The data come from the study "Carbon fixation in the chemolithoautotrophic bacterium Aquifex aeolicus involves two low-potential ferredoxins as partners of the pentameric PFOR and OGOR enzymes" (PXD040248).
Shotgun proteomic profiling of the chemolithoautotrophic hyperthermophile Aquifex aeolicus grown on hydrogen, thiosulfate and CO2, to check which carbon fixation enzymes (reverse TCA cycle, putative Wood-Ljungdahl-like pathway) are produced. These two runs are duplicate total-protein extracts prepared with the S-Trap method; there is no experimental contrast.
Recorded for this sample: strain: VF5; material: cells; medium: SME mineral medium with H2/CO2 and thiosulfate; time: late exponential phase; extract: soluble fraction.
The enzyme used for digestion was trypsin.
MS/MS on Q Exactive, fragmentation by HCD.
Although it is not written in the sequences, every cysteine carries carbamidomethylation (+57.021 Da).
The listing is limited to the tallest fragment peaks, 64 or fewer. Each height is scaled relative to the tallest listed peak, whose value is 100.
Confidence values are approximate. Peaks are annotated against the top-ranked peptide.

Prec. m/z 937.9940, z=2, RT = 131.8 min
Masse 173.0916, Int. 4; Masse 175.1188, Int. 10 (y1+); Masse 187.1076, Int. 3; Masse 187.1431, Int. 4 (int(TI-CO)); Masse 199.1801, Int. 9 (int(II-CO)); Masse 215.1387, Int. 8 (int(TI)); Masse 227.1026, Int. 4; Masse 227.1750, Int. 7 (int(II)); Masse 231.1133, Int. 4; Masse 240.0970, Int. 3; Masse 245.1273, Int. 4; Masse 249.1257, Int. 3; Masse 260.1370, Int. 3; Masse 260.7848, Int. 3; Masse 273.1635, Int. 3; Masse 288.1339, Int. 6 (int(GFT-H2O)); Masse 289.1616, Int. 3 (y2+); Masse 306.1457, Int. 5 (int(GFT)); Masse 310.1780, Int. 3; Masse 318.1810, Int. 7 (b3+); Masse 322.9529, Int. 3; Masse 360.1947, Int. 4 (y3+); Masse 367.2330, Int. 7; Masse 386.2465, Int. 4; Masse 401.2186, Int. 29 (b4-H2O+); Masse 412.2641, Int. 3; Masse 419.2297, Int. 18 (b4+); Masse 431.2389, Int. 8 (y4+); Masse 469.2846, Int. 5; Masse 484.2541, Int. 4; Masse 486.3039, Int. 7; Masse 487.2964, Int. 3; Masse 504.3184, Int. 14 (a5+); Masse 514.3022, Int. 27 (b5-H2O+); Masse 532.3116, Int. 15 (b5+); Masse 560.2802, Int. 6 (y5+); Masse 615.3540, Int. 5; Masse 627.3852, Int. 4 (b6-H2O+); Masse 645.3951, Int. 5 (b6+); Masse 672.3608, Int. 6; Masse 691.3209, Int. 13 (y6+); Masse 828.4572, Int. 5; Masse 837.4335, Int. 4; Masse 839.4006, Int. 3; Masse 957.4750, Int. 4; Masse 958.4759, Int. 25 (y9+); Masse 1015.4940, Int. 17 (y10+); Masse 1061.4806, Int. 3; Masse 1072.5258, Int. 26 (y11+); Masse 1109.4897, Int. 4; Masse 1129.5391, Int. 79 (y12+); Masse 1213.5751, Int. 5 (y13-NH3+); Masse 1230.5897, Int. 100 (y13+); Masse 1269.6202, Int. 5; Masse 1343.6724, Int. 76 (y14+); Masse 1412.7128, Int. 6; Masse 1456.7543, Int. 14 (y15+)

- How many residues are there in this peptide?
  A total of 19 residues.

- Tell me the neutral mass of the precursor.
  1873.973 Da, obtained as 2 × (m/z − 1.00728).

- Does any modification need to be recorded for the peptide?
  No, none to report.

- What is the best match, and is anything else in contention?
  LGFTIITGGGPGIMEAANR
Assignment confidence: 99%
Alternatives: none found

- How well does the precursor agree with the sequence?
  The deviation from the calculated m/z of 937.9933 is +0.8 ppm.